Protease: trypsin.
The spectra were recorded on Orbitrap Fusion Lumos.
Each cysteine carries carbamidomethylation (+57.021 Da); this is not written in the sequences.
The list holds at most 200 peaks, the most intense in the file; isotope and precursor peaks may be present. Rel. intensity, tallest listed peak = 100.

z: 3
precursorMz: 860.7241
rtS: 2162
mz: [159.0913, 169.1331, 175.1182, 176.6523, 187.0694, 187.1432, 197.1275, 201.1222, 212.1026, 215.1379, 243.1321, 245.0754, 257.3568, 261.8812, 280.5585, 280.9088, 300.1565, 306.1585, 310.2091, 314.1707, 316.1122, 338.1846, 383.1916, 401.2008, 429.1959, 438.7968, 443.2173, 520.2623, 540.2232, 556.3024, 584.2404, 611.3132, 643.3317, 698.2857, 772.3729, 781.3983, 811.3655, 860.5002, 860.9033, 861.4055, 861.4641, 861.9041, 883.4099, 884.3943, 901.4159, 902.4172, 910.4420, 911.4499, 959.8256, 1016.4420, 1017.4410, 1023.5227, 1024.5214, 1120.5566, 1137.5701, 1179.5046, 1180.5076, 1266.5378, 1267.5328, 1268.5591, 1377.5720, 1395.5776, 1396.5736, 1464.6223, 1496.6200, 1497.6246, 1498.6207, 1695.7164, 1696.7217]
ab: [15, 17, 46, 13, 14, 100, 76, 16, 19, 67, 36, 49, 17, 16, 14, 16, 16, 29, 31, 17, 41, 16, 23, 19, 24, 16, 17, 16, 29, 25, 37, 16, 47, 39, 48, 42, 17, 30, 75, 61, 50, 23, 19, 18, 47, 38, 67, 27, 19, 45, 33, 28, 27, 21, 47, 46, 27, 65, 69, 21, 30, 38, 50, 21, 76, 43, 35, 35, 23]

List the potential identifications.
ITLEADEIAQTESYDEESLHMR [0.99]

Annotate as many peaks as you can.
mz,ion
175.1182,y1
187.0694,int(AD)
187.1432,a2
197.1275,b2-H2O
201.1222,int(SL)
215.1379,b2
243.1321,int(LE)
245.0754,int(DE)
306.1585,y2
310.2091,b3-H2O
314.1707,int(LEA)
316.1122,int(EAD)
429.1959,int(LEAD)
443.2173,y3
556.3024,y4
643.3317,b6
772.3729,b7
883.4099,y7-H2O
884.3943,y7-NH3
901.4159,y7
902.4172,y7 isotope
1016.4420,y8
1017.4410,y8 isotope
1179.5046,y9
1180.5076,y9 isotope
1266.5378,y10
1267.5328,y10 isotope
1377.5720,y11-H2O
1395.5776,y11
1396.5736,y11 isotope
1496.6200,y12
1497.6246,y12 isotope
1498.6207,y12 2nd isotope
1695.7164,y14
1696.7217,y14 isotope

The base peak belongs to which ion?
m/z 187.1432 = a2; the first 2 residues (IT), charge 1+, minus CO.